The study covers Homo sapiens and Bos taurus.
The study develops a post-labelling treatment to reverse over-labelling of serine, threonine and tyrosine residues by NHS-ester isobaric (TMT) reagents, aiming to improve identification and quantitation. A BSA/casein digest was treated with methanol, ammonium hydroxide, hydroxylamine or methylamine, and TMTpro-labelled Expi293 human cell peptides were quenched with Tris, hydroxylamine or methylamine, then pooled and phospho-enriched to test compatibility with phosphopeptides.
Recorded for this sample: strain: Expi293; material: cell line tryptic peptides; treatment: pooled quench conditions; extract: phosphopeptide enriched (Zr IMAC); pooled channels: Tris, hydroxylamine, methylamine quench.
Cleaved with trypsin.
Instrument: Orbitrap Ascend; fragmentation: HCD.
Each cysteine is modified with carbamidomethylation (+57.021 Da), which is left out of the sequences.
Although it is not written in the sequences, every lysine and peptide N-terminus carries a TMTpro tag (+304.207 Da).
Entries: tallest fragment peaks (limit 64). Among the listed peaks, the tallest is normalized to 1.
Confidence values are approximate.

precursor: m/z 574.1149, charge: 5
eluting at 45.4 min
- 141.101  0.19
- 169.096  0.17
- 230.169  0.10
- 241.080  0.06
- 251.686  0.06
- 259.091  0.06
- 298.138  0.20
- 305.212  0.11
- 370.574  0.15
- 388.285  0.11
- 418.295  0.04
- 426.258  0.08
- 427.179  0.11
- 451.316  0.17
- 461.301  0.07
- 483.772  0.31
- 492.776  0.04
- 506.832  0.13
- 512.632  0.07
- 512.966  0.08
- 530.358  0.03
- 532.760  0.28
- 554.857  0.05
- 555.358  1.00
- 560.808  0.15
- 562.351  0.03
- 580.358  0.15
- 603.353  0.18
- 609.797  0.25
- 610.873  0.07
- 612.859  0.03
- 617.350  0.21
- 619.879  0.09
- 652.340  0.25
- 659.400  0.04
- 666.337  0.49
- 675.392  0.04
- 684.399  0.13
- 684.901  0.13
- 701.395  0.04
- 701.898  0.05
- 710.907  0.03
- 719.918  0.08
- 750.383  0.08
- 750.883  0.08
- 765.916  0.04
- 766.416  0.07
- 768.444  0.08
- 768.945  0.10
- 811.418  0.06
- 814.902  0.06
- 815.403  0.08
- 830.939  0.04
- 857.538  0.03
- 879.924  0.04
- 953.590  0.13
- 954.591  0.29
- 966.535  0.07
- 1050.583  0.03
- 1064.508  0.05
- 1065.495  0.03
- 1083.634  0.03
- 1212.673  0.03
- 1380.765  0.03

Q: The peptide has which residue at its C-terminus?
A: K, that is, lysine.

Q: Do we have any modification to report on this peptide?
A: Yep: phosphorylation on S5.

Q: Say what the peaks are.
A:
- 451.32: y1
- 580.36: y2
- 506.83: y3++
- 370.57: y4+++
- 619.88: y5++
- 684.40: y6++
- 719.92: y7++
- 768.44: y8++
- 512.63: y8+++
- 418.30: b1
- 555.36: b2
- 1064.51: b6
- 532.76: b6++
- 609.80: b8++
- 666.34: b9++
- 750.38: b11++
- 814.90: b12++
- 562.35: y2-H2O
- 610.87: y5-H2O++
- 675.39: y6-H2O++
- 710.91: y7-H2O++
- 426.26: b5-H3PO4++
- 966.54: b6-H3PO4
- 483.77: b6-H3PO4++
- 560.81: b8-H3PO4++
- 617.35: b9-H3PO4++
- 701.40: b11-H3PO4++
- 765.92: b12-H3PO4++
- 141.10: int(PA-CO)
- 169.10: int(PA)
- 241.08: int(EE-H2O)
- 259.09: int(EE)
- 298.14: int(PAE)
- 427.18: int(PAEE)
- 530.36: int(PK)
- 659.40: int(EPK)
- 305.21: tag ion
- 512.97: y8+++ 13C
- 684.90: y6++ 13C
- 701.90: b11-H3PO4++ 13C
- 750.88: b11++ 13C
- 766.42: b12-H3PO4++ 13C
- 768.95: y8++ 13C
- 815.40: b12++ 13C

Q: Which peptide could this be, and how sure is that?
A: IHRAS[Phospho]DPGLPAEEPKEK
ID confidence: very strong, 99%

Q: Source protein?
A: Multifunctional protein CAD (CAD, P27708, Homo sapiens), residues 1855 to 1871 (not unique: other genes encoding it, 1).

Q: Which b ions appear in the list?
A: b1, b2, b6, b8, b9, b11 and b12.

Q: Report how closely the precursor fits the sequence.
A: Using the theoretical m/z of 574.1187, one obtains an error of -6.6 ppm.